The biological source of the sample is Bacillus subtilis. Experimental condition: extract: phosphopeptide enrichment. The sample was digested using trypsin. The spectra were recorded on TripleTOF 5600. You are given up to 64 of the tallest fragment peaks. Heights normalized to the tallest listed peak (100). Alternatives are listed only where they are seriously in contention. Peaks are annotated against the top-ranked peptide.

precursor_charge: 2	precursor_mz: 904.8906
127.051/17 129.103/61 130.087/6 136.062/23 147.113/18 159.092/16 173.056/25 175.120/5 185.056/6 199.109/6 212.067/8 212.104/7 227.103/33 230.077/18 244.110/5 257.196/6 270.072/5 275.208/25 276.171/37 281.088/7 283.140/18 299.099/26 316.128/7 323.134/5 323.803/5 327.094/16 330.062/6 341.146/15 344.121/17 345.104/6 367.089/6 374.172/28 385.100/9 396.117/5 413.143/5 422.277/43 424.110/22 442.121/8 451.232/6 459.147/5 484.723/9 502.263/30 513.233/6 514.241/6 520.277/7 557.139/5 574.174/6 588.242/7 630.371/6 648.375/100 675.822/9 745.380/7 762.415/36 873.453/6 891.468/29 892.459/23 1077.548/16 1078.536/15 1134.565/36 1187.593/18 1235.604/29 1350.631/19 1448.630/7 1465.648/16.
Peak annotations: 147.113 y1; 275.208 y2; 422.277 y3; 648.375 y5; 762.415 y6; 891.468 y7; 1077.548 y8; 1134.565 y9; 1235.604 y10; 1350.631 y11; 675.822 y11++; 1465.648 y12; 173.056 b2; 230.077 b3; 344.121 b4; 459.147 b5; 574.174 b6; 129.103 y1-H2O; 130.087 y1-NH3; 257.196 y2-H2O; 630.371 y5-H2O; 873.453 y7-H2O; 1448.630 y12-NH3; 212.067 b3-H2O; 327.094 b4-NH3; 442.121 b5-NH3; 316.128 a4; 199.109 int(PE-CO); 212.104 int(NP); 227.103 int(PE); 244.110 int(GW); 276.171 int(FK); 323.134 int(ENP-H2O); 341.146 int(ENP); 345.104 int(NN[Deamidated]D); 374.172 int(PEF); 502.263 int(PEFK); 159.092 imm. W
Sequence: DGGNN[Deamidated]DTGWENPEFKK [fairly confident, 90%] / DGGN[Deamidated]NDTGWENPEFKK [doubtful, 10%]
The doubt is over which residue is modified.
Modified residues: deamidation on N5 | Formula: C77H109N21O30 | Monoisotopic mass: 1807.7649 Da | Share of listed intensity explained: 74% | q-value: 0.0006 | Protein match: Oligopeptide ABC transporter periplasmic oligopeptide-binding protein OppA (oppA, A0A165B611) | Residues: 464-479 | Neutral mass: 1807.767 Da | Residues the ladder does not order: D1-G2, P12-E13